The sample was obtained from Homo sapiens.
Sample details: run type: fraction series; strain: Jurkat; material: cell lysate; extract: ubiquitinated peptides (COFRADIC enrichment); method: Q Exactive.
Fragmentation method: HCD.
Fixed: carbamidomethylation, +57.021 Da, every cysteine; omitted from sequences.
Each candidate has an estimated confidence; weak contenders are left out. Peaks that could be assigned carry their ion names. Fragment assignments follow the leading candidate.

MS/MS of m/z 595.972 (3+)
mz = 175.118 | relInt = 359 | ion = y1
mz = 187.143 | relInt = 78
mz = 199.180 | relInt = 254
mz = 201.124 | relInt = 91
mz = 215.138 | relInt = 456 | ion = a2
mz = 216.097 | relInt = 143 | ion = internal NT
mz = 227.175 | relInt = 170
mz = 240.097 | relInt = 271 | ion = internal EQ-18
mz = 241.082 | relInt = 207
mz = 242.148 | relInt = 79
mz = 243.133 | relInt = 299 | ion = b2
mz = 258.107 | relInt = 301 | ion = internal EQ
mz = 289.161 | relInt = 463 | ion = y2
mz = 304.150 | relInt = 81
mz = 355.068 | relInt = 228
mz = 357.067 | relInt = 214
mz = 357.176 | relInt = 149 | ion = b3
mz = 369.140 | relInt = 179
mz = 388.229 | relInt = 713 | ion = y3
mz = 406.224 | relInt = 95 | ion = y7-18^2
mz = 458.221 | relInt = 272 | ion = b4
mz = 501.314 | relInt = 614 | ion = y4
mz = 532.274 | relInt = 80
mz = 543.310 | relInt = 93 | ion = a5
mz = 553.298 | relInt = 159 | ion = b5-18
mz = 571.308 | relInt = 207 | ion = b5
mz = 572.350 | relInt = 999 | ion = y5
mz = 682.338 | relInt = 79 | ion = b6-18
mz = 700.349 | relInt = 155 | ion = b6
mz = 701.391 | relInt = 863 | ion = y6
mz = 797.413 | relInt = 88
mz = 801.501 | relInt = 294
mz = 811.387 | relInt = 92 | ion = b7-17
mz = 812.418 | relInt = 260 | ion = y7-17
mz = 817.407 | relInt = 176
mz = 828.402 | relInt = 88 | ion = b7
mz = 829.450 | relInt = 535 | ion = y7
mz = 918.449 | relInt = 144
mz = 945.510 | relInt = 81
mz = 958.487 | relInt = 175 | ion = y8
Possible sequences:
* LENTLEQEQEALVNR	0.99
Mods: none
Calculated monoisotopic mass: 1784.8905 Da
Share of listed intensity explained: 76%
Stretches of unproven order: L1-E2